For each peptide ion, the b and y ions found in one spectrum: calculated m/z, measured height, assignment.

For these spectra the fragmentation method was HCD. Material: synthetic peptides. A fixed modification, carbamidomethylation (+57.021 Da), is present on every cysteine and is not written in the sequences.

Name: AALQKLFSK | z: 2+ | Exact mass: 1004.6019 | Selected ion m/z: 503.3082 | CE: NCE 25
|peak_mz|rel. int.|ion|
|-----|-----|-----|
|143.081|21|b2|
|147.113|50|y1|
|234.145|21|y2|
|256.166|18|b3|
|375.729|4|y6^2|
|381.213|17|y3|
|384.224|13|b4|
|432.271|100|y7^2|
|467.790|48|y8^2|
|494.297|36|y4|
|512.319|3|b5|
|622.392|32|y5|
|625.403|13|b6|
|750.451|45|y6|
|772.472|16|b7|
|859.504|8|b8|
|863.535|33|y7|

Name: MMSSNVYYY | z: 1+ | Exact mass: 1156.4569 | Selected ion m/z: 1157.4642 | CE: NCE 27
|peak_mz|rel. int.|ion|
|-----|-----|-----|
|263.088|17|b2|
|345.145|17|y2|
|350.120|17|b3|
|437.152|4|b4|
|508.208|12|y3|
|551.195|21|b5|
|650.264|100|b6|
|813.327|40|b7|
|976.390|13|b8|

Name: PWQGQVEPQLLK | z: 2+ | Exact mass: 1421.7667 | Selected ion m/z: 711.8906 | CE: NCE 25
|peak_mz|rel. int.|ion|
|-----|-----|-----|
|147.113|12|y1|
|260.197|14|y2|
|284.139|100|b2|
|373.281|7|y3|
|412.198|60|b3|
|469.219|9|b4|
|501.340|2|y4|
|570.325|9|y10^2|
|597.278|17|b5|
|598.392|56|y5|
|663.364|25|y11^2|
|696.346|20|b6|
|727.435|31|y6|
|825.389|27|b7|
|954.562|10|y8|
|1011.583|75|y9|
|1050.500|8|b9|
|1139.642|64|y10|
|1163.584|9|b10|
|1276.668|6|b11|
|1325.721|5|y11|